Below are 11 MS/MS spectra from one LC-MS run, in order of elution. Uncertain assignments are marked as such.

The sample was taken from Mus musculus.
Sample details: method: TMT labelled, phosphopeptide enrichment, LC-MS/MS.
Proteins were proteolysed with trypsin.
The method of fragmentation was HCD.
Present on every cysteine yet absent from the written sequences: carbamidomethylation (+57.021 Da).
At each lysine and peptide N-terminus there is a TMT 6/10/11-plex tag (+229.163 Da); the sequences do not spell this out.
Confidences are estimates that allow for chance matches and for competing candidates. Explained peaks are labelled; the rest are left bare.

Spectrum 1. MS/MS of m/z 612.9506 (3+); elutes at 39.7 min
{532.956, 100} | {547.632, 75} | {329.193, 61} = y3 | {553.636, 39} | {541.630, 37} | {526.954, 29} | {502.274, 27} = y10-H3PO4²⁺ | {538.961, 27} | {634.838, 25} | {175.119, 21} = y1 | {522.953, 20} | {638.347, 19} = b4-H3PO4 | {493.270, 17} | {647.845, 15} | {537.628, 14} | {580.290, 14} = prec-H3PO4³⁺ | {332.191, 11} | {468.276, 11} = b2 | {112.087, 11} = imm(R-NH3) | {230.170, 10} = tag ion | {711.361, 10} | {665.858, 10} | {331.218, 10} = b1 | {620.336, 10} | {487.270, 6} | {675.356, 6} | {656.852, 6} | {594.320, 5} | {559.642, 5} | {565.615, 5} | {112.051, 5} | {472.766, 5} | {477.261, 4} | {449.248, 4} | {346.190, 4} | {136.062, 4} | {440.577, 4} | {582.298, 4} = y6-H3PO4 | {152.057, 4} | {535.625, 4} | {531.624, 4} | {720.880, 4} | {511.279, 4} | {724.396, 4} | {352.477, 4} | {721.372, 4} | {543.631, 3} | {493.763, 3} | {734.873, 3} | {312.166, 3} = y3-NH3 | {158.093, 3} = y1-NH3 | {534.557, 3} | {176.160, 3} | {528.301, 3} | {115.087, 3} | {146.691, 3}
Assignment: THTS[Phospho]PPRAPSS[Phospho]PGR
How sure: 45%
Other contenders: THT[Phospho]SPPRAPSS[Phospho]PGR 35%; THTS[Phospho]PPRAPS[Phospho]SPGR 5%; something else 15%

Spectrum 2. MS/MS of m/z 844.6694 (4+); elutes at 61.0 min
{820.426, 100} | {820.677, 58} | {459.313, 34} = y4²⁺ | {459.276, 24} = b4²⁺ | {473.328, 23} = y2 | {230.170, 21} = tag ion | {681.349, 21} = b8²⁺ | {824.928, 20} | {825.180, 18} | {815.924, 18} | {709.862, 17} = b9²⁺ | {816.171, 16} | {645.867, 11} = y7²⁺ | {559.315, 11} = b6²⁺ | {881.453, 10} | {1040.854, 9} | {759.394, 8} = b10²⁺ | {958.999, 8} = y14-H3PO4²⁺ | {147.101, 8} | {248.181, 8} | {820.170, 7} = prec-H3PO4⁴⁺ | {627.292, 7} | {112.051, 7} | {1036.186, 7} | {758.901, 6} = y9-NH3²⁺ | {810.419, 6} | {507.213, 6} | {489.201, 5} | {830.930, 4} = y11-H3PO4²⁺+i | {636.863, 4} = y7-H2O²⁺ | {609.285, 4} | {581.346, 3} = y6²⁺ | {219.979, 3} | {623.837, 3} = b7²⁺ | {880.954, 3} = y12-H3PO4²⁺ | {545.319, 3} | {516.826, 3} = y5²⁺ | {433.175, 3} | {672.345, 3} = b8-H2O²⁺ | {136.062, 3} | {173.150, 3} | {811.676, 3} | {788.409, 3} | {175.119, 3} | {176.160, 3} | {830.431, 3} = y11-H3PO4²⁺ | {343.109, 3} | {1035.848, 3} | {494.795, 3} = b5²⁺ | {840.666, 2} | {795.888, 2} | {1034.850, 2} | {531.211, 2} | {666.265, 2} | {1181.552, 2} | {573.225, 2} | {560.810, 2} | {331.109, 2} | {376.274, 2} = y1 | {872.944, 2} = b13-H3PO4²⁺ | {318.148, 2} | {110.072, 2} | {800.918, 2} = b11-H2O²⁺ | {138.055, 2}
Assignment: QKSDAEEDGVTGS[Phospho]QDEEDSKPK
How sure: 80%
Other contenders: QKSDAEEDGVT[Phospho]GSQDEEDSKPK 15%

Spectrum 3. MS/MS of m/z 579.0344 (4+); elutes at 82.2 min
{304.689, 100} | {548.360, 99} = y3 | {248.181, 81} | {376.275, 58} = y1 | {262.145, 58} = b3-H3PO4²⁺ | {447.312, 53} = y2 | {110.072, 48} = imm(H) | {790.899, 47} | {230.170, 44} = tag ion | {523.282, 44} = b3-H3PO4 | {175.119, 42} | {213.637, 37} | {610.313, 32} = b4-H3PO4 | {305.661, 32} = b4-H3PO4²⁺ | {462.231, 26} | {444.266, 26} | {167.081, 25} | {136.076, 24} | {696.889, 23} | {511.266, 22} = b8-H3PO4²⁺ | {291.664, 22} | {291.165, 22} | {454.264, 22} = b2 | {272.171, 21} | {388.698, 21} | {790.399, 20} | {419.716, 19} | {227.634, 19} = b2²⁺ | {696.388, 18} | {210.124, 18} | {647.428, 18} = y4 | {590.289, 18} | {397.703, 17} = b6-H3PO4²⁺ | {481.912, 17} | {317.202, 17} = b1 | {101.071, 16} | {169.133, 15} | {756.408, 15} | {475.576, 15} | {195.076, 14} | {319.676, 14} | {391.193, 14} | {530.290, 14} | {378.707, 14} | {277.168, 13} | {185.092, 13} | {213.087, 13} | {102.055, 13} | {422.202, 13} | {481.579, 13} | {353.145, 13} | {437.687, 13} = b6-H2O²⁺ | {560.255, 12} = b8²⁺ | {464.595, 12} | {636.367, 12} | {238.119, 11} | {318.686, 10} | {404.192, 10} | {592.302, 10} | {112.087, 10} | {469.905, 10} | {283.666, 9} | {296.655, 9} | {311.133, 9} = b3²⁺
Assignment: SHS[Phospho]SPSLNPDAS[Phospho]PVTAK
How sure: 95%

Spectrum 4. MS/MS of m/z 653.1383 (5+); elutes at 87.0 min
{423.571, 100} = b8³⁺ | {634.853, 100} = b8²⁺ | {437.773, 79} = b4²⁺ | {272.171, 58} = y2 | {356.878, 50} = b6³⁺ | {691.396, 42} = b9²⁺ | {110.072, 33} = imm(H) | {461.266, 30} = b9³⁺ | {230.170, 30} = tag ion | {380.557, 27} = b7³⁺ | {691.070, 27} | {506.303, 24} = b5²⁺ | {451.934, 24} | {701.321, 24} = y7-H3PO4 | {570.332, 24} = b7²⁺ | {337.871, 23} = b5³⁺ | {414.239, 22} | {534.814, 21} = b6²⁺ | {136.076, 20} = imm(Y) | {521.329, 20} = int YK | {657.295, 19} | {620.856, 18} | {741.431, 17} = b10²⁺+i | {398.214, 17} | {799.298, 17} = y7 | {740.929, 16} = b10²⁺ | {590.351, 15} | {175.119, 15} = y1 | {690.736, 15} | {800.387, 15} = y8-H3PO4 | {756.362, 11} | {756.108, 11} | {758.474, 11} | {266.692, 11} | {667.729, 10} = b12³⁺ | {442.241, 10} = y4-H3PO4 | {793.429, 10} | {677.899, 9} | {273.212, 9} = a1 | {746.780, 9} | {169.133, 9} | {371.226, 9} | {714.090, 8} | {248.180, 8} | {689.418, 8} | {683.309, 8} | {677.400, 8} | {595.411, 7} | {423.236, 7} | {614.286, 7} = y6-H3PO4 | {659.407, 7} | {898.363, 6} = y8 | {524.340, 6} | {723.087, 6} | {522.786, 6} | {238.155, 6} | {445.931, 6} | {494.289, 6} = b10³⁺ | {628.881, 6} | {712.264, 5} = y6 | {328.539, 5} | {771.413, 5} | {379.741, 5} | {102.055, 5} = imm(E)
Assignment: AKTDHGAEIVYKS[Phospho]PVVSGDTS[Phospho]PR
How sure: 75%
Other contenders: AKTDHGAEIVY[Phospho]KSPVVSGDTS[Phospho]PR 10%; AKTDHGAEIVYKS[Phospho]PVVSGDT[Phospho]SPR 5%

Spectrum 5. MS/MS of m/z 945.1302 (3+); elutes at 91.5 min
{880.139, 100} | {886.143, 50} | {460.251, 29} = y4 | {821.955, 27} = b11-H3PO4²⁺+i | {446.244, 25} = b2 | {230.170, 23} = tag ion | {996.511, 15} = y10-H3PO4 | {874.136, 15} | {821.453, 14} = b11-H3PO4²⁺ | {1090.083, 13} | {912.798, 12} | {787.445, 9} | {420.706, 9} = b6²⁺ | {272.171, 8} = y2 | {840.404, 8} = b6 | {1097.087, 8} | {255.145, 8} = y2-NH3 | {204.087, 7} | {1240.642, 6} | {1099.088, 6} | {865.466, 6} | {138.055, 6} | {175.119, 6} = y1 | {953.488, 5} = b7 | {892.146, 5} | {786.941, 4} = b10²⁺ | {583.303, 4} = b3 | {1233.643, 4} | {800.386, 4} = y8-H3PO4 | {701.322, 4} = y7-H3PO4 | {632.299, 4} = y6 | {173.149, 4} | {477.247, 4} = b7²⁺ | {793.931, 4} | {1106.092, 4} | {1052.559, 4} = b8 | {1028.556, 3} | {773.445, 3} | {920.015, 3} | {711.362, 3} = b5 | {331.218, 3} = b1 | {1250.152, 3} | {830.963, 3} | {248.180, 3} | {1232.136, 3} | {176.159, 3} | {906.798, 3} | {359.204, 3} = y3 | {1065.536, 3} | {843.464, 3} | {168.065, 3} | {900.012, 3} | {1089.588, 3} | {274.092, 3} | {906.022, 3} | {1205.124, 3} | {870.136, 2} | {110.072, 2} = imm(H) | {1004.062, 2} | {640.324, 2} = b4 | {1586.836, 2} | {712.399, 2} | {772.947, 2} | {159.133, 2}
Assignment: TDHGAEIVYKS[Phospho]PVVS[Phospho]GDTSPR
How sure: 99%

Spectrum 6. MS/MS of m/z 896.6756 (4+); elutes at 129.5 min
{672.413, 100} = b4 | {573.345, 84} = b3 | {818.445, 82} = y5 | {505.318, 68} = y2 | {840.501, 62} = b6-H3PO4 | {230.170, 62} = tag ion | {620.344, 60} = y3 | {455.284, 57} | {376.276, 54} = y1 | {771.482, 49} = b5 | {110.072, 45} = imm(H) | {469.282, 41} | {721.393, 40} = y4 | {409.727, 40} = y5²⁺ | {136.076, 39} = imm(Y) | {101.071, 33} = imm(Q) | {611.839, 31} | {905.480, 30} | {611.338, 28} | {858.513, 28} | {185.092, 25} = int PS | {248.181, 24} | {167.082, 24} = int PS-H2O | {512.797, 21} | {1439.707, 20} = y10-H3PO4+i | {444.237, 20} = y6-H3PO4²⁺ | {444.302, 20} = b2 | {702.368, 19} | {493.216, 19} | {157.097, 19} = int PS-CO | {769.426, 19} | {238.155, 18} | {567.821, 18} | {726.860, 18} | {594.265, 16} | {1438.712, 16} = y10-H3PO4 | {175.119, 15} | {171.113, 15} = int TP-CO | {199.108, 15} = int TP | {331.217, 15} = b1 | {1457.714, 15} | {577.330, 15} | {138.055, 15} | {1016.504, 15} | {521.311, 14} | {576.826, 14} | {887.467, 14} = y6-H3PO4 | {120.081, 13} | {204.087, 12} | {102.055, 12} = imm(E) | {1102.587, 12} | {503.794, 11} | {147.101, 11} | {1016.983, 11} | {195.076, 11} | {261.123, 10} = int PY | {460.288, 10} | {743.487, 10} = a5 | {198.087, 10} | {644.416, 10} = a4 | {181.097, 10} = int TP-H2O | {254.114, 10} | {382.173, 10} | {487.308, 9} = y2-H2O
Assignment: TLEVVS[Phospho]PSQSVTGSAGHTPYYQS[Phospho]PTDEK
How sure: 30%
Other contenders: TLEVVSPS[Phospho]QSVTGSAGHTPYYQS[Phospho]PTDEK 25%; TLEVVS[Phospho]PSQSVTGSAGHT[Phospho]PYYQSPTDEK 5%; TLEVVSPS[Phospho]QSVTGSAGHT[Phospho]PYYQSPTDEK 5%; something else 35%

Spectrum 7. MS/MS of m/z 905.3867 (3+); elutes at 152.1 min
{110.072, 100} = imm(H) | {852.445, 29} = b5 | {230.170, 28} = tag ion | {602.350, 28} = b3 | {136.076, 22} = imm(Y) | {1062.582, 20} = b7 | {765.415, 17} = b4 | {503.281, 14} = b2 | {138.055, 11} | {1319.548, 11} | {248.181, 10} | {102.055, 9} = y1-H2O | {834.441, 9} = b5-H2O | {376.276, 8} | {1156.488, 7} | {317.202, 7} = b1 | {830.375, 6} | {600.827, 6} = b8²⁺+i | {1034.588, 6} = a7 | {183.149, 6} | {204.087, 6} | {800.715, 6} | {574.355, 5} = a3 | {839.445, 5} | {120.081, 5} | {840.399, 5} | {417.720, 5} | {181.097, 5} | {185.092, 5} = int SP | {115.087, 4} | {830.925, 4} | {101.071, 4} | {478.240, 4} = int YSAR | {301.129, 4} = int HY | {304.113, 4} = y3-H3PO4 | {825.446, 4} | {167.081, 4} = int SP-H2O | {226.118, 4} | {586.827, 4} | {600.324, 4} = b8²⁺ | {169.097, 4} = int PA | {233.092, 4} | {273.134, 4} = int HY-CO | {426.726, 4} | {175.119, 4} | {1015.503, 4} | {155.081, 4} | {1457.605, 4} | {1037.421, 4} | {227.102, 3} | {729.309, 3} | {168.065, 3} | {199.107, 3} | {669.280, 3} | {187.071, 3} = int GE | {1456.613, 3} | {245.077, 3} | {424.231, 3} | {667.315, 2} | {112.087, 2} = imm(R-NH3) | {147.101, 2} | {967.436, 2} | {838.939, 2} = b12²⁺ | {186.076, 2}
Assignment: SWVYSPLHYSARPAS[Phospho]DGES[Phospho]DT
How sure: 30%
Other contenders: SWVYSPLHY[Phospho]S[Phospho]ARPASDGESDT 15%; SWVYSPLHY[Phospho]SARPASDGES[Phospho]DT 10%; SWVYSPLHYSARPAS[Phospho]DGESDT[Phospho] 10%; something else 35%

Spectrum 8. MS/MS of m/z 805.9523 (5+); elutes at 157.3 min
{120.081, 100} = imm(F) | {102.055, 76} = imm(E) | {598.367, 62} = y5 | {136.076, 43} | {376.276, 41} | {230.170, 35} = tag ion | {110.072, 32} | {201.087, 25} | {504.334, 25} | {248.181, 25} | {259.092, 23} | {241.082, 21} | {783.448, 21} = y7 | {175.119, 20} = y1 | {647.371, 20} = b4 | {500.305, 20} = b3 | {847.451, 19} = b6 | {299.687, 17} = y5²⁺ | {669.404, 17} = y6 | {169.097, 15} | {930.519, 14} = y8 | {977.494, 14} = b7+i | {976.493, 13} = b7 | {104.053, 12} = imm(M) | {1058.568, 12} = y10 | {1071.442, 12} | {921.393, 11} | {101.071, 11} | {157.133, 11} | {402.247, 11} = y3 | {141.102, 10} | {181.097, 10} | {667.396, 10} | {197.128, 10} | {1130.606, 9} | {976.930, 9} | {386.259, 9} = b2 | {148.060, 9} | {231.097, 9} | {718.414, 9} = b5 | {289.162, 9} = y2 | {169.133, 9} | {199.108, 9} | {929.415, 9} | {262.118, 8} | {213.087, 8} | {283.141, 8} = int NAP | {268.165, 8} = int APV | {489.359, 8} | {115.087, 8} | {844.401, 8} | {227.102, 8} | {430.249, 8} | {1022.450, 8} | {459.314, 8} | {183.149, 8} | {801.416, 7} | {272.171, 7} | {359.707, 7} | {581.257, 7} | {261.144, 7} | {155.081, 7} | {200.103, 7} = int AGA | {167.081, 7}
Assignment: GVNFAEEPMRS[Phospho]DS[Phospho]ENGEEEEAAEAGAFNAPVINR
How sure: 90%

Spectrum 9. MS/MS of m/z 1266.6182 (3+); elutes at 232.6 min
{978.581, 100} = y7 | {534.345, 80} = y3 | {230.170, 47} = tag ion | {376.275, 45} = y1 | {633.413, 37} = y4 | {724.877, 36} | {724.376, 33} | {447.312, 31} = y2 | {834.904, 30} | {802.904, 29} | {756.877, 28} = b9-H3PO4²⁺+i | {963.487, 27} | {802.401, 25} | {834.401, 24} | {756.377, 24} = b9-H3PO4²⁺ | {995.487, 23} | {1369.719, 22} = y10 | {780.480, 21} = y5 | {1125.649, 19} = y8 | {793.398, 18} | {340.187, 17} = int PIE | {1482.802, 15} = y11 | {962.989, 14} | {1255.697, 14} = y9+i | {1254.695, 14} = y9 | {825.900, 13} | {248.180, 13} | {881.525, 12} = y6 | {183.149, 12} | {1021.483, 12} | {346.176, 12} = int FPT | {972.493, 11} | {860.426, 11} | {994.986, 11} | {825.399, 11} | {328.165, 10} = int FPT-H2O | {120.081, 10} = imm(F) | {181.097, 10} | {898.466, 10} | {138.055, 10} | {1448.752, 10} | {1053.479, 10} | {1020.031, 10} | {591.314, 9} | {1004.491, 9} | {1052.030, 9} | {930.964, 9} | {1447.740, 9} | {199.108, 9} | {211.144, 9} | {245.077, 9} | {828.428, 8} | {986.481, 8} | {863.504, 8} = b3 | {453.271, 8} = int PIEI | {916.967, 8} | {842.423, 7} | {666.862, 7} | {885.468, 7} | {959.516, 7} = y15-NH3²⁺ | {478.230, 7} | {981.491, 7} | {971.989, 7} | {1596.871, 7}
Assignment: M[Oxidation]KESETFS[Phospho]DSS[Phospho]PIEIIDEFPTFVSAK
How sure: 25%
Other contenders: M[Oxidation]KES[Phospho]ETFSDSS[Phospho]PIEIIDEFPTFVSAK 25%; M[Oxidation]KESET[Phospho]FSDSS[Phospho]PIEIIDEFPTFVSAK 20%; M[Oxidation]KES[Phospho]ETFSDS[Phospho]SPIEIIDEFPTFVSAK 5%; something else 25%

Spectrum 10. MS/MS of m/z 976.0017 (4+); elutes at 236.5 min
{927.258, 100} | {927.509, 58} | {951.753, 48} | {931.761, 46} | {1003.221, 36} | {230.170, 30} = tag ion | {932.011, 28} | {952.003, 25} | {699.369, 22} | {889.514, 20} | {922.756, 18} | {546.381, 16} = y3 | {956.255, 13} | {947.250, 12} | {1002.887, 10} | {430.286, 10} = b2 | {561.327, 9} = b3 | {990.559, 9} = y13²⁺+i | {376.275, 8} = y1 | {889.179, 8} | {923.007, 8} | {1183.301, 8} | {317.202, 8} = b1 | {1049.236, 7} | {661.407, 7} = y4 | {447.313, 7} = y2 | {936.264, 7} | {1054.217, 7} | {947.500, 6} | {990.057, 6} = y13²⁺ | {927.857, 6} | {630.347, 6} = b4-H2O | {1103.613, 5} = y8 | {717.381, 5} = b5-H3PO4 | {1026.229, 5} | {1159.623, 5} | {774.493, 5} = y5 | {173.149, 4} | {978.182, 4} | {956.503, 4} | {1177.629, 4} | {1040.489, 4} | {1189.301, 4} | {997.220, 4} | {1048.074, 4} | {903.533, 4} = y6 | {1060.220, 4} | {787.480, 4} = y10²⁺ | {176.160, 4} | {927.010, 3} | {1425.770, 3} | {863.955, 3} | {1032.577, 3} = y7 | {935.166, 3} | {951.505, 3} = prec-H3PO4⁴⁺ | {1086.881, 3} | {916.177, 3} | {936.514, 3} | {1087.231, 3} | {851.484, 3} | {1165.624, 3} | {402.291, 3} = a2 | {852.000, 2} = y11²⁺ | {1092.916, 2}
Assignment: SLMSS[Phospho]PEDLT[Phospho]KDFEELKAEEIDVAK
How sure: 55%
Other contenders: SLMS[Phospho]SPEDLT[Phospho]KDFEELKAEEIDVAK 30%; SLMS[Phospho]S[Phospho]PEDLTKDFEELKAEEIDVAK 15%

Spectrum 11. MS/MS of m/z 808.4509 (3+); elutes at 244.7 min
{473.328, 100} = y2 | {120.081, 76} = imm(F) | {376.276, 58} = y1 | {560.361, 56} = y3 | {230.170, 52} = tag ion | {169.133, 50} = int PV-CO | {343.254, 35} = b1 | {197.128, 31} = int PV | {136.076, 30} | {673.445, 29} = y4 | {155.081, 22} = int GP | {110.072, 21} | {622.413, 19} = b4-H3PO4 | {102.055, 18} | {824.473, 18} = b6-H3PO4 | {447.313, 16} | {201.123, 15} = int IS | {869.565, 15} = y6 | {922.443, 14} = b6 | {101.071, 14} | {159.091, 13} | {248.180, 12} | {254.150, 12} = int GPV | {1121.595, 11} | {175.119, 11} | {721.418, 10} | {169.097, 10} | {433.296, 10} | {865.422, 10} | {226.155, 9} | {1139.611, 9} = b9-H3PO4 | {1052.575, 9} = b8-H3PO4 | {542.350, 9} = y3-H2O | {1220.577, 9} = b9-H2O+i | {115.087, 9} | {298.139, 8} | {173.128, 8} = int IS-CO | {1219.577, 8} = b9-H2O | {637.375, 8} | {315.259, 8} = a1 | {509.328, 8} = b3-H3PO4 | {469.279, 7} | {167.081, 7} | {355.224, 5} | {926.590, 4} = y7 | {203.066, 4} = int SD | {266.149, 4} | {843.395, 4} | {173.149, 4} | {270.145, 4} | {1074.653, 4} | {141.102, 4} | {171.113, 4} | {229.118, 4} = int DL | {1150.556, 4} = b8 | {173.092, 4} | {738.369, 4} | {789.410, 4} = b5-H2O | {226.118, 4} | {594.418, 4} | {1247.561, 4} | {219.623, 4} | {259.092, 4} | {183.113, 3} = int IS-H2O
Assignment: LPS[Phospho]ISDLDSIFGPVLSPK
How sure: 95%